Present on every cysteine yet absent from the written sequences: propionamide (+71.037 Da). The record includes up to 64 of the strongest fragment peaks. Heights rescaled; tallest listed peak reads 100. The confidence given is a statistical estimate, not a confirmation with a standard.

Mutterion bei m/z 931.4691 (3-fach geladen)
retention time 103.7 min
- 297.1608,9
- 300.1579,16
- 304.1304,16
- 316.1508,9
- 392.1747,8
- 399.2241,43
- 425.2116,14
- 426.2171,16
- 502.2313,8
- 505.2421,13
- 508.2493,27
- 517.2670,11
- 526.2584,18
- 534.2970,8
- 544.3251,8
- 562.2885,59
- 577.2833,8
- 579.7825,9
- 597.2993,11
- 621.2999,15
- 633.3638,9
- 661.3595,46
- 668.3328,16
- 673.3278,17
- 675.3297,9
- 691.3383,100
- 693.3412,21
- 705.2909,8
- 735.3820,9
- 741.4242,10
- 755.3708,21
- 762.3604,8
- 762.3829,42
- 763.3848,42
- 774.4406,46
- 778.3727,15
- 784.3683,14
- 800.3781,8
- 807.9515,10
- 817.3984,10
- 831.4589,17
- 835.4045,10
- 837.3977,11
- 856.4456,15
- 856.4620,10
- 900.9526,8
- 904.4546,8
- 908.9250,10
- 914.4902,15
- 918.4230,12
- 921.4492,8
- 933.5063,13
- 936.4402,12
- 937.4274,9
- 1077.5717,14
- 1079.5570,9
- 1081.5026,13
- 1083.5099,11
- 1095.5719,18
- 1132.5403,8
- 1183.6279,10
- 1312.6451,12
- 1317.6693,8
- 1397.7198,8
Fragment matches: y7 691.3383, y8 +A 762.3829, y11 +YSA 1083.5099, b3 +VEA 300.1579, b4 +V 399.2241, b5 +Y 562.2885, b6 +V 661.3595, b7 +L 774.4406, b8 +G 831.4589, b10 +TY 1095.5719, y5-H2O 505.2421, y7-H2O 673.3278, b9-H2O 914.4902, b10-H2O 1077.5717, a6 633.3638, int(TDV) 316.1508, int(PAGAQ) 425.2116, int(WTDV) 502.2313, int(PAGAQT) 526.2584
Plausible peptides:
#1 VEAVYVLGTYLWTDVYSAAPAGAQTF (confidence 0.90)
Mods: none
Elemental formula: C132H190N28O39
Calculated monoisotopic mass: 2791.3745 Da
Error: +3.9 ppm
Intensity explained: 49%
Bonds covered: 10 of 25
Protein match: Protein-arginine deiminase type-2 (PADI2, Q9Y2J8)
Residues: 15-40
Organism: Homo sapiens

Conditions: The specimen is from Homo sapiens. Conditions of this sample: material: cerebral cortex; clinical group: chronic traumatic encephalopathy; extract: sarkosyl-insoluble fraction. Protease: trypsin. Run on timsTOF Pro.